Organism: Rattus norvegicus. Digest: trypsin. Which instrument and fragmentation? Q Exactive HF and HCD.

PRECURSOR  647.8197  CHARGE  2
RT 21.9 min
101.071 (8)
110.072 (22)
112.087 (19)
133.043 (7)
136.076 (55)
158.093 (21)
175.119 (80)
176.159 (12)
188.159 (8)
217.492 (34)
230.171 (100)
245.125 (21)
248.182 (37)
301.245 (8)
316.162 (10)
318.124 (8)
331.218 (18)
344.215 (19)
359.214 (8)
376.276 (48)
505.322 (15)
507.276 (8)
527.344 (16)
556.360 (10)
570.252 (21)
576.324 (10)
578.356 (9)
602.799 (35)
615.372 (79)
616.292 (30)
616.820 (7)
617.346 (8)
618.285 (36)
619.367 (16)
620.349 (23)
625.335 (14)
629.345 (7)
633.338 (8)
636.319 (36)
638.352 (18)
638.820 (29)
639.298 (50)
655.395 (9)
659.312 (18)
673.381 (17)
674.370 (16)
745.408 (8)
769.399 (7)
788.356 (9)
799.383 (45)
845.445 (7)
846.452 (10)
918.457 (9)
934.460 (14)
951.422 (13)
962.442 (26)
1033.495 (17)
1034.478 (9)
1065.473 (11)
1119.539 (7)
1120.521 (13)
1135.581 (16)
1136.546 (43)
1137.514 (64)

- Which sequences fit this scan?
    [TMT6plex]-NYEYYASR	secure, 99%

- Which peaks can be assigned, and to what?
  y1 = 175.119, y5 = 659.312, y6 = 788.356, y7 = 951.422, b1 = 344.215, b2 = 507.276, b3 = 636.319, b4 = 799.383, b5 = 962.442, b6 = 1033.495, b7 = 1120.521, y1-NH3 = 158.093, y2-NH3 = 245.125, y3-NH3 = 316.162, p-H2O++ = 638.820, p-NH3++ = 639.298, imm(R-NH3) = 112.087, imm(Y) = 136.076, cleaved tag = 230.171